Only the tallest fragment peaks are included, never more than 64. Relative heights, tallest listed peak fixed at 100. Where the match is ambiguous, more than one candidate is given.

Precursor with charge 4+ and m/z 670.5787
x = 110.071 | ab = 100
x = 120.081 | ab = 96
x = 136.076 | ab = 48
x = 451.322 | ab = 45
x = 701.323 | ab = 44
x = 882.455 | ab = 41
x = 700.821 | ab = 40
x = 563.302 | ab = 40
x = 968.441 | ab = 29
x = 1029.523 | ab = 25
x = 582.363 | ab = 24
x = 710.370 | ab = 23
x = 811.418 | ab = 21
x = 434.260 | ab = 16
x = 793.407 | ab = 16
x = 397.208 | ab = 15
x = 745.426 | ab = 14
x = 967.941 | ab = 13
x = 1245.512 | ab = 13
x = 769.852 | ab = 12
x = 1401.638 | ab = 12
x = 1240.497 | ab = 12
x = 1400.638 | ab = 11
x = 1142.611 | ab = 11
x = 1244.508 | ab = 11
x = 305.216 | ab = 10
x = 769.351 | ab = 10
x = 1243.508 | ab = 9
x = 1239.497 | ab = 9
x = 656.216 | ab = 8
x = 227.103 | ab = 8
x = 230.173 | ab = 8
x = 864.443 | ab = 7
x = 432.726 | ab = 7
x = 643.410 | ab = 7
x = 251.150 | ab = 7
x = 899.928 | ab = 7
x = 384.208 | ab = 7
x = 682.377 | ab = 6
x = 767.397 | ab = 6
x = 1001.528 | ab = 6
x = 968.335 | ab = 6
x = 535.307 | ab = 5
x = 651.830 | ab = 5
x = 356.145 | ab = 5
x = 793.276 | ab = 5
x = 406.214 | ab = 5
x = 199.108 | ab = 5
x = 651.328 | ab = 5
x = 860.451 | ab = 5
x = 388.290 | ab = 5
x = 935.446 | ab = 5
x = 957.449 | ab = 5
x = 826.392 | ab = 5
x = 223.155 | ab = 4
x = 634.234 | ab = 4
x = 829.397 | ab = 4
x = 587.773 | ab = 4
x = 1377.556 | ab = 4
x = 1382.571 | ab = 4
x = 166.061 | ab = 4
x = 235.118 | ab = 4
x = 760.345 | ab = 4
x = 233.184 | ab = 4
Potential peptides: {"[TMTpro]-EEFTAFLHPEEYDYMK[TMTpro] and a sodium ion in place of a proton (+21.982 Da), position not fixed by the fragments": "highly likely, 90%"}
From protein: Calumenin (CALU, O43852)
Peak annotations: 451.322 [y1], 582.363 [y2], 745.426 [y3], 860.451 [y4], 587.773 [y6(2+)], 1400.638 [y8], 700.821 [y8(2+)], 769.351 [y9(2+)], 434.260 [b1], 563.302 [b2], 710.370 [b3], 811.418 [b4], 882.455 [b5], 1029.523 [b6], 1142.611 [b7], 967.941 [b13(2+)], 760.345 [y9-H2O(2+)], 793.407 [b4-H2O], 864.443 [b5-H2O], 535.307 [a2], 682.377 [a3], 1001.528 [a6], 199.108 [internal PE-CO], 223.155 [internal LH-CO], 227.103 [internal PE], 235.118 [internal HP], 251.150 [internal LH], 656.216 [internal PEE[Cation:Na]YD], 110.071 [imm H], 120.081 [imm F], 136.076 [imm Y], 305.216 [intact tag], 701.323 [y8(2+) 13C], 769.852 [y9(2+) 13C], 968.441 [b13(2+) 13C], 1401.638 [y8 13C]

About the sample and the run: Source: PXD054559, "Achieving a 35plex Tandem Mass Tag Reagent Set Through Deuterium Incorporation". Species: Homo sapiens. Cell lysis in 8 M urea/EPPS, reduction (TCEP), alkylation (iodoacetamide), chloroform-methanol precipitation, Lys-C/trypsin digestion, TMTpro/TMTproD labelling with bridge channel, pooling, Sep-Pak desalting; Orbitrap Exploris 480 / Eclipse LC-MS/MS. The sample: material: cells. The enzyme used for digestion was trypsin. The method of fragmentation was HCD.